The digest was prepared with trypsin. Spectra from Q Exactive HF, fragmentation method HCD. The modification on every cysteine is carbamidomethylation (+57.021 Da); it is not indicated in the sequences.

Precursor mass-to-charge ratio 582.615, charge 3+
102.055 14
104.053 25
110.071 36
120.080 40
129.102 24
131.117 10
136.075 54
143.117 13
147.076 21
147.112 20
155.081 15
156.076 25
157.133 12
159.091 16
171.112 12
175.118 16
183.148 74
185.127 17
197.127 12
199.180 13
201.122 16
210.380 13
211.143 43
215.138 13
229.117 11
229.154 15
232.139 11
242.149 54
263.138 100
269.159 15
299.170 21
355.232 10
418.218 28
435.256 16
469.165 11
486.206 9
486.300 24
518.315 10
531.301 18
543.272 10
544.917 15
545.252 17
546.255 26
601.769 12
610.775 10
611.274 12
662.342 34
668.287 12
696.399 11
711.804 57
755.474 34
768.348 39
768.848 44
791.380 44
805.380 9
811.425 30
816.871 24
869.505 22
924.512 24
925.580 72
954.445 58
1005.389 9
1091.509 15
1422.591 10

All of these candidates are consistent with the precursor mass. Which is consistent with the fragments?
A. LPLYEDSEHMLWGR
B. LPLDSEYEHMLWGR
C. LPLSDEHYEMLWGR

C fits best. Matches (b and y ions) = 10 for A, 13 for B and 16 for C.

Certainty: 99%
Ions assigned: {"E immonium": 102.055, "M immonium": 104.053, "H immonium": 110.071, "Y immonium": 136.075, "W immonium": 159.091, "y1": 175.118, "a2": 183.148, "internal LS": 201.122, "b2": 211.143, "y2": 232.139, "y3": 418.218, "internal SDEH": 469.165, "y4": 531.301, "y13+++": 544.917, "y13+++ isotope": 545.252, "y8++": 546.255, "y9-H2O++": 601.769, "y9++": 610.775, "y9++ isotope": 611.274, "y5": 662.342, "y10++": 668.287, "y11++": 711.804, "y12++": 768.348, "y12++ isotope": 768.848, "y6": 791.380, "y13++": 816.871, "y7": 954.445, "y8": 1091.509, "y11": 1422.591}